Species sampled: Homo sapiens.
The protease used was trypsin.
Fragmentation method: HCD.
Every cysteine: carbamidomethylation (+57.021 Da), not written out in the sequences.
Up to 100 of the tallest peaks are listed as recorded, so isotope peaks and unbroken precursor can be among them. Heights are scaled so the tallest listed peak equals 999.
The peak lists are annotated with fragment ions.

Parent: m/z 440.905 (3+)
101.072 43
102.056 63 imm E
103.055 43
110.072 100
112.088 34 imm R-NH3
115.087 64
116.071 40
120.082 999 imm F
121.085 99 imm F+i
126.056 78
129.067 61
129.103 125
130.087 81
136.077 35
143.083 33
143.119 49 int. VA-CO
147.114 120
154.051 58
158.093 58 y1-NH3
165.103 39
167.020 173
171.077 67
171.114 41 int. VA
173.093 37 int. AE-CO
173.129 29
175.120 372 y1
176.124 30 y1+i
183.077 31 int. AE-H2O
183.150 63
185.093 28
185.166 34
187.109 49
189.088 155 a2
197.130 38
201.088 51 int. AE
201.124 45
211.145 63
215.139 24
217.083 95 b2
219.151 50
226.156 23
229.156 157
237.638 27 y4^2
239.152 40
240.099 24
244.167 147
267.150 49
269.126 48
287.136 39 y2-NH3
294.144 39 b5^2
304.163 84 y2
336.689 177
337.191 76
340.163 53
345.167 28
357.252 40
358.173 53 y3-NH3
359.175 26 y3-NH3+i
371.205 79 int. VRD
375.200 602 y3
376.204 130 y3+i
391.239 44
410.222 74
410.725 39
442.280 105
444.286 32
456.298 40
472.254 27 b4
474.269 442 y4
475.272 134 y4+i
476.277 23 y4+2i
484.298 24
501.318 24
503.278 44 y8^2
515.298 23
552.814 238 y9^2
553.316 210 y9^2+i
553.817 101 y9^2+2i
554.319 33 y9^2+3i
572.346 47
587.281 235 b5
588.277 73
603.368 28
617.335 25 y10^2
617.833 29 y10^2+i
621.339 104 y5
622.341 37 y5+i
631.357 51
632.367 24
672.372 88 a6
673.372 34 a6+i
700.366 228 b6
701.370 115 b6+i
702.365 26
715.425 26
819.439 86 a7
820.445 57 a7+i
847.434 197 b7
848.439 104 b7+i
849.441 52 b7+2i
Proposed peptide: SEVRDLFVAER [99%]
PTMs: none
Chemical formula: C57H93N17O19
Share of listed intensity explained: 65%
Source protein: Rho guanine nucleotide exchange factor 12 (ARHGEF12, Q9NZN5)
Protein positions: 1203-1213
Protein's organism: Homo sapiens
Observed mass: 1319.693 Da
Residues whose order the peaks leave open: none